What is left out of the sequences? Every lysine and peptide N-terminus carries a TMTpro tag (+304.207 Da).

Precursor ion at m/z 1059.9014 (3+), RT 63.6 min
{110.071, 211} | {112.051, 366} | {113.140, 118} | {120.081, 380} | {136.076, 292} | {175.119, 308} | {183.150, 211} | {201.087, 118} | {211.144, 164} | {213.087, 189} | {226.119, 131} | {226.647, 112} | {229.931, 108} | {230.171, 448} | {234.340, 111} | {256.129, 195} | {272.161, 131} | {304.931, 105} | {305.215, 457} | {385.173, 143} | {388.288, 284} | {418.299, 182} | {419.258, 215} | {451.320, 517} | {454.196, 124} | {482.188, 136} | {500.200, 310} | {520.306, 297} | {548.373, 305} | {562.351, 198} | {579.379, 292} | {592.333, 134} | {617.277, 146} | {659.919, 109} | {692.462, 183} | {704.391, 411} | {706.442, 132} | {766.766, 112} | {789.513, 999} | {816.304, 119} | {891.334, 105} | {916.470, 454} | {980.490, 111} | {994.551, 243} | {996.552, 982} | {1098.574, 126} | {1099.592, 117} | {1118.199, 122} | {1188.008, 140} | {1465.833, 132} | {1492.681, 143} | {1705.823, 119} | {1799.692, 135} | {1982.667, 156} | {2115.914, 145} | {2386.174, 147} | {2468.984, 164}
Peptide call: NTPSPDVTLGTNPGTEDIQFPIQK, fairly confident
Molecular formula: C128[13C]14H227N31[15N]4O46; Calculated monoisotopic mass: 3176.6851 Da; Error: -0.8 ppm
Identified fragments: {"789.513": "y4", "451.320": "y1", "305.215": "whole tag", "916.470": "b6", "704.391": "b4", "120.081": "imm F", "500.200": "int PGTED", "520.306": "b2", "579.379": "y2", "419.258": "b1", "562.351": "y2-NH3", "256.129": "int PGT", "692.462": "y3", "385.173": "int PGTE", "272.161": "int TLG", "1098.574": "b8-H2O"}

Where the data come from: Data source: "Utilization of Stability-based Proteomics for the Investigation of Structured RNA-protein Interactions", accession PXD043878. Sample organism: Homo sapiens. Conditions of this sample: strain: LNCaP; material: nuclear lysate. Digestion enzyme: trypsin. MS2 spectra: HCD, acquired on Orbitrap Exploris 480.